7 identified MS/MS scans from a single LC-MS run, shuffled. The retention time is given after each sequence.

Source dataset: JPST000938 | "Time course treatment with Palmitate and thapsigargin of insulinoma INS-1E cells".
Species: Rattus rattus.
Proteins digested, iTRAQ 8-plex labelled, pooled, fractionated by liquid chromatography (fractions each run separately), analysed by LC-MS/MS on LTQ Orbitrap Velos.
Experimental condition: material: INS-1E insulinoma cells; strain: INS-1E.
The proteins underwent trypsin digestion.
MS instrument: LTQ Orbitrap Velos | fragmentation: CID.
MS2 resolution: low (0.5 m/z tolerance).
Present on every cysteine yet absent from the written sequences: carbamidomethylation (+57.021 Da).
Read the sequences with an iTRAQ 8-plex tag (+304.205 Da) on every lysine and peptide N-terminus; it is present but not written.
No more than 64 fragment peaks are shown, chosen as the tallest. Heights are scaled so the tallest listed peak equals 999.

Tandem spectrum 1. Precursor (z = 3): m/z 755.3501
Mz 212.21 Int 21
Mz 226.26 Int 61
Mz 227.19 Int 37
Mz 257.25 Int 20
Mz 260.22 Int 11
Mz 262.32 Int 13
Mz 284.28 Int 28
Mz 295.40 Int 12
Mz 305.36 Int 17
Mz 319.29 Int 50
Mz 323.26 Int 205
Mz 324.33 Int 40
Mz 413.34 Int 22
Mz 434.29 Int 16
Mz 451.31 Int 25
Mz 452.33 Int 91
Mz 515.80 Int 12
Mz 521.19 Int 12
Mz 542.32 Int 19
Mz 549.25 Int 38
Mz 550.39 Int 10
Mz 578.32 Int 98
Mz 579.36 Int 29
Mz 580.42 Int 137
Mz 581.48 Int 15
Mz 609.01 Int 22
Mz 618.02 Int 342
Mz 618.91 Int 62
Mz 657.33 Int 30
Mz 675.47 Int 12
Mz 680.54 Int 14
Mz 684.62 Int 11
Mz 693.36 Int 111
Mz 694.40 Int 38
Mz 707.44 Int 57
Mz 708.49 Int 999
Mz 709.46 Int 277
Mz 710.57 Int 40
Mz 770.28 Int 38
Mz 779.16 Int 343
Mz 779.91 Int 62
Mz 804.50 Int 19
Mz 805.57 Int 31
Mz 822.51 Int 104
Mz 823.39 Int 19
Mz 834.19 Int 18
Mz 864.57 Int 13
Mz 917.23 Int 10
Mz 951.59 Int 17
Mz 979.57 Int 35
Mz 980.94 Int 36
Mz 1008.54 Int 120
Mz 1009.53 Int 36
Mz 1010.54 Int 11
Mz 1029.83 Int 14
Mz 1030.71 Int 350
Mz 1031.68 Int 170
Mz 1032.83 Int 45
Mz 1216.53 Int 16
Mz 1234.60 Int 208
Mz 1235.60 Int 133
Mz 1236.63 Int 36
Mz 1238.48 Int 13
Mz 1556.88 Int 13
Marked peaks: 319.29 is y3, 434.29 is y4, 452.33 is b1, 578.32 is y6, 579.36 is y6 isotope, 580.42 is b2, 581.48 is b2 isotope, 609.01 is y12-H2O(2+), 618.02 is y12(2+), 657.33 is b9(2+), 693.36 is y7, 694.40 is y7 isotope, 708.49 is b3, 709.46 is b3 isotope, 779.16 is y15(2+), 805.57 is b4, 822.51 is y8, 823.39 is y8 isotope, 1008.54 is y10, 1009.53 is y10 isotope, 1030.71 is b6, 1031.68 is b6 isotope, 1234.60 is y12, 1235.60 is y12 isotope
Plausible peptides:
* FQQPPQPEGEEDGSDGSR, 0.99
RT: 27.2 min

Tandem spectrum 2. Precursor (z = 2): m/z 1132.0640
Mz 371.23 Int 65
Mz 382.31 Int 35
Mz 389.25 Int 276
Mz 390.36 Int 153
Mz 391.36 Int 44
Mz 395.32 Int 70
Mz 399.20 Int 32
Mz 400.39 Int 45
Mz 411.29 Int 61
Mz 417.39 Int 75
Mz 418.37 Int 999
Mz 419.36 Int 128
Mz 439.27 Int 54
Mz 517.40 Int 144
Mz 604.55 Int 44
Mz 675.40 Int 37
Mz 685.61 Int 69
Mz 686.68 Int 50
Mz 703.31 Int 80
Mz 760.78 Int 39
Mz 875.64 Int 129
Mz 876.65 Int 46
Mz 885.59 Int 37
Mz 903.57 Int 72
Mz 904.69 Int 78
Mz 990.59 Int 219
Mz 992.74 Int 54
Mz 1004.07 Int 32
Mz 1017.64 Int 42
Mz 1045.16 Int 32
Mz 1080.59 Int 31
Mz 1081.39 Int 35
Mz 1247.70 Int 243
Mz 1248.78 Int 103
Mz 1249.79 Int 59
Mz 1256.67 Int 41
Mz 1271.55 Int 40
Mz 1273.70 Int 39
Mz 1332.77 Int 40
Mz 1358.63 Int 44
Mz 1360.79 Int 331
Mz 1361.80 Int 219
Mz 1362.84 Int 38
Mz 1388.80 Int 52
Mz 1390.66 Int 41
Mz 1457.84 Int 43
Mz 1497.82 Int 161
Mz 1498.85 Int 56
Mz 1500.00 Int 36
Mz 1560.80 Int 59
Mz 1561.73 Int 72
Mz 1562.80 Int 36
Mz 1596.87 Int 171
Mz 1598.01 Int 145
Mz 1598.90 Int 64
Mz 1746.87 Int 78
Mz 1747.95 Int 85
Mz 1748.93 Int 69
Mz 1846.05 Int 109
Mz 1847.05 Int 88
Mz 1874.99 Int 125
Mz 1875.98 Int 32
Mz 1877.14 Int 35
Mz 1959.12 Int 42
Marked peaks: 371.23 is y3-H2O, 389.25 is y3, 418.37 is b1, 419.36 is b1 isotope, 517.40 is b2, 604.55 is b3, 685.61 is b4-H2O, 875.64 is b6, 876.65 is b6 isotope, 885.59 is y7-H2O, 903.57 is y7, 990.59 is b7, 1247.70 is b9, 1248.78 is b9 isotope, 1256.67 is y10-NH3, 1273.70 is y10, 1332.77 is a10, 1360.79 is b10, 1361.80 is b10 isotope, 1388.80 is y11, 1497.82 is b11, 1498.85 is b11 isotope, 1560.80 is y13, 1596.87 is b12, 1598.01 is b12 isotope, 1746.87 is y15, 1747.95 is y15 isotope, 1846.05 is y16, 1847.05 is y16 isotope, 1874.99 is b14, 1875.98 is b14 isotope
Plausible peptides:
* IVSVGDDQEIHVYDCPI, 0.99
RT: 45.6 min

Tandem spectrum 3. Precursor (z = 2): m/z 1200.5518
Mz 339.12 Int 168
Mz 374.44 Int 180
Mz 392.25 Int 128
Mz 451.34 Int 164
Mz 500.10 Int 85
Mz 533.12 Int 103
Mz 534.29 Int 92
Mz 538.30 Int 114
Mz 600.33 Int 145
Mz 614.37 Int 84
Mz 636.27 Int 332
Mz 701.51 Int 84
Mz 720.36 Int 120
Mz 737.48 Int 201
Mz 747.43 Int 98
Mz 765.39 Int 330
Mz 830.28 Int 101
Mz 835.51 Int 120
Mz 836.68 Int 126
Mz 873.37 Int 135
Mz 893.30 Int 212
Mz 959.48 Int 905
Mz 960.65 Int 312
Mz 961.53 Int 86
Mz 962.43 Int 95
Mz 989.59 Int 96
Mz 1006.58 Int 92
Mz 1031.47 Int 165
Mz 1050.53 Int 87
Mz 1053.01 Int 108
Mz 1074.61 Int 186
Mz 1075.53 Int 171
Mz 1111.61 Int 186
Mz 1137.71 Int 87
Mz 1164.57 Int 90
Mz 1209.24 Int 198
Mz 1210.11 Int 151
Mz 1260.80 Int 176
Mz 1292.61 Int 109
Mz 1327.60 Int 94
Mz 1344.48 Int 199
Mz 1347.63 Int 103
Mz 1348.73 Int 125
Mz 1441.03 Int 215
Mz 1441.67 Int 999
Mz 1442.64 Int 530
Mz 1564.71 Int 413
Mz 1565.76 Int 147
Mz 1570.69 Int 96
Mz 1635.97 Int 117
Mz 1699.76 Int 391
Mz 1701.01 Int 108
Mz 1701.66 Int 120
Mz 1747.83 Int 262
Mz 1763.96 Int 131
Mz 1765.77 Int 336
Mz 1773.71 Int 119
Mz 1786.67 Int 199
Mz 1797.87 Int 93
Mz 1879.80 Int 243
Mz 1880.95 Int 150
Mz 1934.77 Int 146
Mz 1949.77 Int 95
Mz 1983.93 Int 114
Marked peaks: 392.25 is b1, 451.34 is y1, 614.37 is y2, 636.27 is b3, 701.51 is y3, 737.48 is a4, 747.43 is b4-H2O, 765.39 is b4, 830.28 is y4, 893.30 is b6, 959.48 is y5, 960.65 is y5 isotope, 1074.61 is y6, 1260.80 is y8, 1347.63 is y9, 1441.67 is b11, 1442.64 is b11 isotope, 1564.71 is y11, 1565.76 is y11 isotope, 1570.69 is b12, 1635.97 is y12, 1699.76 is b13, 1747.83 is y13-NH3, 1786.67 is b14, 1879.80 is y14, 1880.95 is y14 isotope, 1949.77 is b15
Plausible peptides:
* SEDEAGCSSVDEESYK, 0.99
RT: 25.3 min

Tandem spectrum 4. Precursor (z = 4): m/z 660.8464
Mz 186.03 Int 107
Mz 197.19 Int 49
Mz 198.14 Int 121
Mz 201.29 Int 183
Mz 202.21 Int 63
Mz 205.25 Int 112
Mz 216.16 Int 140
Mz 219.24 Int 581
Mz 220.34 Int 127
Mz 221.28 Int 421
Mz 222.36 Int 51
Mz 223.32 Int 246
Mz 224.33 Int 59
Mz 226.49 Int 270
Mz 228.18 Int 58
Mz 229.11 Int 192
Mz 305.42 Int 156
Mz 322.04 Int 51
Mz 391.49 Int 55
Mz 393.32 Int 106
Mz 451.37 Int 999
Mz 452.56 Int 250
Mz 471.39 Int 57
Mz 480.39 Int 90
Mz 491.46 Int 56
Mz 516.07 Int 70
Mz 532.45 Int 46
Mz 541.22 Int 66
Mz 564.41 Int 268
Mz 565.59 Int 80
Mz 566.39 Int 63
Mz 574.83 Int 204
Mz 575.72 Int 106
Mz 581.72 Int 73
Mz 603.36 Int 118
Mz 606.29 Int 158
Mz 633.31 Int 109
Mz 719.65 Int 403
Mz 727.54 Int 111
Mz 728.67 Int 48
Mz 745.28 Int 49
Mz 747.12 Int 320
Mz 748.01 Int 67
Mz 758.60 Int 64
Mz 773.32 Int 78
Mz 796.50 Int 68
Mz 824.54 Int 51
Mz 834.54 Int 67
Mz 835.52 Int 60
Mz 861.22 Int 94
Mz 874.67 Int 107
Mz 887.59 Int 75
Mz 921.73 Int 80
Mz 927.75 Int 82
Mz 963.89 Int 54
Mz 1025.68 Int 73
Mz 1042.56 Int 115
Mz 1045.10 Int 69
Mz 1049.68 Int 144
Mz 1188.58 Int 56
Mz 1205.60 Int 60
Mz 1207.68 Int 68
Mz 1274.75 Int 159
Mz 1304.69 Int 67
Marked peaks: 226.49 is y1(2+), 451.37 is y1, 452.56 is y1 isotope, 491.46 is b2, 564.41 is y2, 565.59 is y2 isotope, 574.83 is b8(2+), 603.36 is b9(2+), 606.29 is b3, 719.65 is b4, 727.54 is y3, 728.67 is y3 isotope, 747.12 is y10(2+), 796.50 is y11(2+), 834.54 is b5, 874.67 is y4, 921.73 is b6, 1049.68 is b7, 1188.58 is b9-NH3, 1304.69 is b10
Plausible peptides:
* GEDLDSQVGVIDFSM(ox)YLK, 0.99
RT: 49.8 min

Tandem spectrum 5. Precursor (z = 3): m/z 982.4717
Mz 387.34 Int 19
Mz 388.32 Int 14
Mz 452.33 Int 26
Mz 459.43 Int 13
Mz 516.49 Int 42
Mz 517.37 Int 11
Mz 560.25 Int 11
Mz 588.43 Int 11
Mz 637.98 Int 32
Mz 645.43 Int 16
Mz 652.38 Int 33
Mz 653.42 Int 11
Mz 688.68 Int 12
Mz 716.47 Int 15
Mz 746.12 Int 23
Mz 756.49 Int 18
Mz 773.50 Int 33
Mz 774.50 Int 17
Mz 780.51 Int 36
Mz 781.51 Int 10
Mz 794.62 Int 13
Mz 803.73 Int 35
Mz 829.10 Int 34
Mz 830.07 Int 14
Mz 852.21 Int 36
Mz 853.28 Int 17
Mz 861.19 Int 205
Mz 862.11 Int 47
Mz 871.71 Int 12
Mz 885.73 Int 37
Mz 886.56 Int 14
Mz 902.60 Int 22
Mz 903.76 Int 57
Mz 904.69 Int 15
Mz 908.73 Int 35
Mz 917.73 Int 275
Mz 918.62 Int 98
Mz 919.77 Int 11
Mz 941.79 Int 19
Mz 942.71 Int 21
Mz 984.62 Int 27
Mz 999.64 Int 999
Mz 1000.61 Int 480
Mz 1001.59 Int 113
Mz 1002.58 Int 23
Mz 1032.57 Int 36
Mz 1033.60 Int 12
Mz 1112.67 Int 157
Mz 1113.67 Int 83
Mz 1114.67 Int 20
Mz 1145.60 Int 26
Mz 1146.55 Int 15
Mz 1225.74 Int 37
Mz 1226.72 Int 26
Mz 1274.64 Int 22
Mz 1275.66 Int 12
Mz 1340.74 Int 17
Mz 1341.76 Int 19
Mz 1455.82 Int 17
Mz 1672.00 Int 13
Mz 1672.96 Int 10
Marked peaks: 452.33 is b1, 516.49 is y4, 517.37 is y4 isotope, 637.98 is b8(2+), 652.38 is b3, 653.42 is b3 isotope, 746.12 is b10(2+), 773.50 is y6, 774.50 is y6 isotope, 780.51 is b4, 781.51 is b4 isotope, 803.73 is b11(2+), 861.19 is b12(2+), 902.60 is y7, 908.73 is b13-H2O(2+), 917.73 is b13(2+), 999.64 is y8, 1000.61 is y8 isotope, 1032.57 is b6, 1033.60 is b6 isotope, 1112.67 is y9, 1113.67 is y9 isotope, 1145.60 is b7, 1146.55 is b7 isotope, 1225.74 is y10, 1226.72 is y10 isotope, 1274.64 is b8, 1275.66 is b8 isotope, 1340.74 is y11, 1455.82 is y12
Plausible peptides:
* M(ox)AEQHDLETDDDLLPEQEEVIR, 0.99
RT: 40.9 min

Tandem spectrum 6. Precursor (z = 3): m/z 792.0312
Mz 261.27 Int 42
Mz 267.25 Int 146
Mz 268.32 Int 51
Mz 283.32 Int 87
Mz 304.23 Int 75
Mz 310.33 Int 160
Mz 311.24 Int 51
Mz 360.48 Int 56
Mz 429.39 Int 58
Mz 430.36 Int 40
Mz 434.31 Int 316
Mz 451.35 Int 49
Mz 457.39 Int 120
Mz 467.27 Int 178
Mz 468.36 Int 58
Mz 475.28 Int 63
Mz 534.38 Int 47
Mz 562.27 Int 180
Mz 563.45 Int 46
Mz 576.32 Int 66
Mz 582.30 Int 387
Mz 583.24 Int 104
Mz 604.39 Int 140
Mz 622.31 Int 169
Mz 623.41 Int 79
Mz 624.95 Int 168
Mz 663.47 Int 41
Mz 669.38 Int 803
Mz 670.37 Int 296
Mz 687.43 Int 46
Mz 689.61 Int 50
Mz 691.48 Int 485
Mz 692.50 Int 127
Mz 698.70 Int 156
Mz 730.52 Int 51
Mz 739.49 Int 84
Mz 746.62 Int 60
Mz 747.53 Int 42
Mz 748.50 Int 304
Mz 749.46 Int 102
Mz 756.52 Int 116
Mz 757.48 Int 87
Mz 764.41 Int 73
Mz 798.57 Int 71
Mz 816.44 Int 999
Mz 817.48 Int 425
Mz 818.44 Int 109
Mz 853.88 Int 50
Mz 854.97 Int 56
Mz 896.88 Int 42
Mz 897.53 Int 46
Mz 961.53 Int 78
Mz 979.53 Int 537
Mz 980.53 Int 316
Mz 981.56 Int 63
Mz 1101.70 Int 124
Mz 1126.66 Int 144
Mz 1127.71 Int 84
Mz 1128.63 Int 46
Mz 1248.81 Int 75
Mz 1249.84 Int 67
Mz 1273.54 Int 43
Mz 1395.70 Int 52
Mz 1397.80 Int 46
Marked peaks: 304.23 is y2, 434.31 is b1, 467.27 is y3, 468.36 is y3 isotope, 534.38 is a2, 562.27 is b2, 563.45 is b2 isotope, 582.30 is y4, 583.24 is y4 isotope, 624.95 is b8(2+), 663.47 is a3, 669.38 is y5, 670.37 is y5 isotope, 689.61 is b9-H2O(2+), 691.48 is b3, 692.50 is b3 isotope, 698.70 is b9(2+), 816.44 is y6, 817.48 is y6 isotope, 961.53 is y7-H2O, 979.53 is y7, 980.53 is y7 isotope, 1101.70 is b7, 1126.66 is y8, 1127.71 is y8 isotope, 1248.81 is b8, 1249.84 is b8 isotope, 1273.54 is y9, 1395.70 is b9
Plausible peptides:
* EQETPPDFFYFSDYER, 0.99
RT: 48.3 min

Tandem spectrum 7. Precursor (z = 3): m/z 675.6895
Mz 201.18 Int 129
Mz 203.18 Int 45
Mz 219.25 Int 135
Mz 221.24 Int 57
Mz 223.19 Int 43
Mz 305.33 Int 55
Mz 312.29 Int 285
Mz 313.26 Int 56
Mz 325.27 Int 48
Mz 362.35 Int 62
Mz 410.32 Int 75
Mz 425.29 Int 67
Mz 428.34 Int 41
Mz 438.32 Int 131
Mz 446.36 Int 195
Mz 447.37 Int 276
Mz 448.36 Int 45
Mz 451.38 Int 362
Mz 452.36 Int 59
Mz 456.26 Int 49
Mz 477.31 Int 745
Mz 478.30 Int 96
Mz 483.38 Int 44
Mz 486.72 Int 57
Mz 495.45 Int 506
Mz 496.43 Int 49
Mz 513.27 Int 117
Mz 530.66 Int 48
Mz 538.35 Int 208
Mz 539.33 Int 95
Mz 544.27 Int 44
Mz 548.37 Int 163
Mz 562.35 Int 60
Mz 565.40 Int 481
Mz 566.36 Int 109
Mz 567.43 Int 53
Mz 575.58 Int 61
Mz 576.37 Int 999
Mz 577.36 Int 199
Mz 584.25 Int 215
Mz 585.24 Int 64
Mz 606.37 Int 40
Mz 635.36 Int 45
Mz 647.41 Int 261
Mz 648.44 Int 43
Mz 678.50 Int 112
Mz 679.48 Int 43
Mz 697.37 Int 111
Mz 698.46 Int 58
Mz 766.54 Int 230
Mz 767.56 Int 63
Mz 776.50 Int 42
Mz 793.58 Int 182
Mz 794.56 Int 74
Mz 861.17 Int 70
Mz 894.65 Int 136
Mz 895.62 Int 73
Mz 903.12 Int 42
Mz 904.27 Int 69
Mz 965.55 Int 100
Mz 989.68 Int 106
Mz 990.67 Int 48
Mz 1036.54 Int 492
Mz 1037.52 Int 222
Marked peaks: 451.38 is y1, 452.36 is y1 isotope, 477.31 is b2, 478.30 is b2 isotope, 483.38 is b6(2+), 495.45 is y6(2+), 548.37 is y2-NH3, 565.40 is y2, 566.36 is y2 isotope, 606.37 is b3, 678.50 is y3, 679.48 is y3 isotope, 776.50 is y4-NH3, 793.58 is y4, 794.56 is y4 isotope, 965.55 is b6, 989.68 is y6, 990.67 is y6 isotope, 1036.54 is b7, 1037.52 is b7 isotope
Plausible peptides:
* TAEDDEAPVDLNK, 0.99
RT: 33.6 min